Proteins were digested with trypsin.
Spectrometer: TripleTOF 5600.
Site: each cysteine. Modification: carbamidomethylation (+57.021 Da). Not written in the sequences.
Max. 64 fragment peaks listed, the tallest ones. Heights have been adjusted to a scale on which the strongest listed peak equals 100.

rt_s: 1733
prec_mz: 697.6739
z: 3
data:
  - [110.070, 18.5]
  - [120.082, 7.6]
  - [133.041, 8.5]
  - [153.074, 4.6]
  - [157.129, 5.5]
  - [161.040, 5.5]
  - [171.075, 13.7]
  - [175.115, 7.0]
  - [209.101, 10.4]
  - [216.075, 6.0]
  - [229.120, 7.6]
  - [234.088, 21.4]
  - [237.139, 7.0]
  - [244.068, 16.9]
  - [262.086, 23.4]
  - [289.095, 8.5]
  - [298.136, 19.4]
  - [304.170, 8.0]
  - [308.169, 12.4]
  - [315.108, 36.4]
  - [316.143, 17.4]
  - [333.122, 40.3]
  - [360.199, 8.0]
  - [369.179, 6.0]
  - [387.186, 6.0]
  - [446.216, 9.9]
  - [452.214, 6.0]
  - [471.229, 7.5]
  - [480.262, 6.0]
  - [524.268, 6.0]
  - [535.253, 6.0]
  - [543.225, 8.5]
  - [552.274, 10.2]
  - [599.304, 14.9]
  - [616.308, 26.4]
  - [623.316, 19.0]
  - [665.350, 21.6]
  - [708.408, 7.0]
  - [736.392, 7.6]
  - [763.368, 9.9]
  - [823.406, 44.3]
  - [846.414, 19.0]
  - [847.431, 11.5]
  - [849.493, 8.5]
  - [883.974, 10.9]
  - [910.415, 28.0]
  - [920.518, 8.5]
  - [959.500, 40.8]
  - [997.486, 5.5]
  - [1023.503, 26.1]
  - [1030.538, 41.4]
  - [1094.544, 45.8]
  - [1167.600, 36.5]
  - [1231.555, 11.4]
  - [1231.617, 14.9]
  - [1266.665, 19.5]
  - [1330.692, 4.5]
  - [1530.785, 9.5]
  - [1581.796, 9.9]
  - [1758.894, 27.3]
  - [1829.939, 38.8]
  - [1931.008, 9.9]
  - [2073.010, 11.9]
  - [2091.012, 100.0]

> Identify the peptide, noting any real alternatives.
{"CTAIDSIVHAIFM[Oxidation]QQGQR": 0.99}

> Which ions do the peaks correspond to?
{"H immonium": 110.070, "F immonium": 120.082, "a1+": 133.041, "internal-ID": 229.120, "a2+": 234.088, "b2+": 262.086, "internal-VHA": 308.169, "b3-H2O+": 315.108, "b3+": 333.122, "y3+": 360.199, "internal-AIDS": 387.186, "y4-NH3+": 471.229, "b5-H2O+": 543.225, "y5+": 616.308, "y14++": 823.406, "y7+": 910.415, "y8-CH4SO+": 959.500, "b9+": 997.486, "y8+": 1023.503, "y9-CH4SO+": 1030.538, "y9+": 1094.544, "y10-CH4SO+": 1167.600, "y10+": 1231.617, "y11-CH4SO+": 1266.665, "y11+": 1330.692, "y13+": 1530.785, "y15+": 1758.894, "y16+": 1829.939, "y17+": 1931.008, "precursor+": 2091.012}

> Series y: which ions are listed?
y3, y5, y7, y8, y9, y10, y11, y13, y14, y15, y16 and y17.

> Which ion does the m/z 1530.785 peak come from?
What appears at m/z 1530.785 is y13+, namely the last 13 residues (SIVHAIFMQQGQR), charge 1+.

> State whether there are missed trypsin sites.
No missed sites.